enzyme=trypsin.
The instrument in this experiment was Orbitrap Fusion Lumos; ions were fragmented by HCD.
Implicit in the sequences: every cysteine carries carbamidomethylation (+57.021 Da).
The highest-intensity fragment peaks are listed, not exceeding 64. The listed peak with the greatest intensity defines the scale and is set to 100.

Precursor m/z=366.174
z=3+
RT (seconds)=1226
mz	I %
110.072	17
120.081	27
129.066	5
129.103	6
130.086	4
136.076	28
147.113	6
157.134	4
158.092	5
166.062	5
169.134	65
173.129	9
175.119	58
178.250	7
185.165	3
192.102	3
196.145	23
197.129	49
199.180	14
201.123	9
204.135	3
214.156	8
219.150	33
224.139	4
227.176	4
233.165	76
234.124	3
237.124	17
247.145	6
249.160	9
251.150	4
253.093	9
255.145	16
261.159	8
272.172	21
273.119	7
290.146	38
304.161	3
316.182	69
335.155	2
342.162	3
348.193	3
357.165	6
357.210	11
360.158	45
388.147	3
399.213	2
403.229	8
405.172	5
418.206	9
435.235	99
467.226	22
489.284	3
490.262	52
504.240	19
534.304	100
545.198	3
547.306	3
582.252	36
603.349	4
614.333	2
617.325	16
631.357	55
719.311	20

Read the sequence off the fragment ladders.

The neutral mass calculated from the precursor m/z 366.174 and charge 3+ is 1095.500 Da.

y series from the C-terminal end, starting value H2O + H+ (19.018):
y1 175.119: +156.101 = R
y2 304.161: +129.042 = E
y3 467.226: +163.065 = Y
y4 582.252: +115.026 = D
y5 719.311: +137.059 = H
From: last y ion; to: whole peptide (MH+); difference: 377.20 = an unresolved gap

That gives <gap 377.20>HDYER; these steps do not settle the rest.

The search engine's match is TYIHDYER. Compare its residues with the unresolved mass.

377.20: TYI, 377.195 by calculation
Its calculated mass is 1095.499 Da, and the precursor gives 1095.500.

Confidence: 0.99
Assigned peaks: Imm-H (110.07), Imm-Y (136.08), y1-NH3 (158.09), y1 (175.12), a2 (237.12), y2 (304.16), y5 2+ (360.16), y3 (467.23), int(HDYE) (545.20), y4 (582.25), y5 (719.31)